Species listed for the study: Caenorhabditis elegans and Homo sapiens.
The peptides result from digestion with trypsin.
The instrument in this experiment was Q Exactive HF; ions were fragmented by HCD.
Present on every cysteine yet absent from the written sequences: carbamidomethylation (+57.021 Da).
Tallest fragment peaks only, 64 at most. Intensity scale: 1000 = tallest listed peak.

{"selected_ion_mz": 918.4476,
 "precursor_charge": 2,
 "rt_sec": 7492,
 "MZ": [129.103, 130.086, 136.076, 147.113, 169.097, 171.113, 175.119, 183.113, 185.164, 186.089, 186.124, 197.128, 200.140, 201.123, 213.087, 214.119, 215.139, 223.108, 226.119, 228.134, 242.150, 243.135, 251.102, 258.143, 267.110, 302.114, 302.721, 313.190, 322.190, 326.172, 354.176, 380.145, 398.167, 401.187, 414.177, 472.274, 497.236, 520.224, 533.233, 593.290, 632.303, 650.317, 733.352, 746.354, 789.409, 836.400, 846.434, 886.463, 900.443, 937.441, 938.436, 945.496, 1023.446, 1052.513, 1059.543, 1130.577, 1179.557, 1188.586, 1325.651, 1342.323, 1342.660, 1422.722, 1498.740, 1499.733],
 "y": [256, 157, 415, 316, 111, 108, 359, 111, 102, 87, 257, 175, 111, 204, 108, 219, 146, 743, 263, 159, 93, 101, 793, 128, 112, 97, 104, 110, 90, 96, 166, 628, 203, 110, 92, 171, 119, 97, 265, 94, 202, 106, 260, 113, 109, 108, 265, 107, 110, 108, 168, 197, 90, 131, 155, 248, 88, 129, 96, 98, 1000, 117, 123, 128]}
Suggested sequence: YGEQGLETLVNCPLDK (0.90)
Modified residues: only the fixed ones | Formula: C79H126N20O28S | Precursor error: +1.9 ppm | Explained intensity: 15% | Bond coverage: 5 of 15 | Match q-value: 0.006 | Species: Caenorhabditis elegans | Order taken from the database: Y1-L6, T8-N11, P13-D15
Interpreted peaks:
- 136.076: Y immonium
- 147.113: y1
- 129.103: y1-18
- 632.303: y5
- 472.274: y4
- 130.086: y1-17
- 1059.543: y9
- 1188.586: y10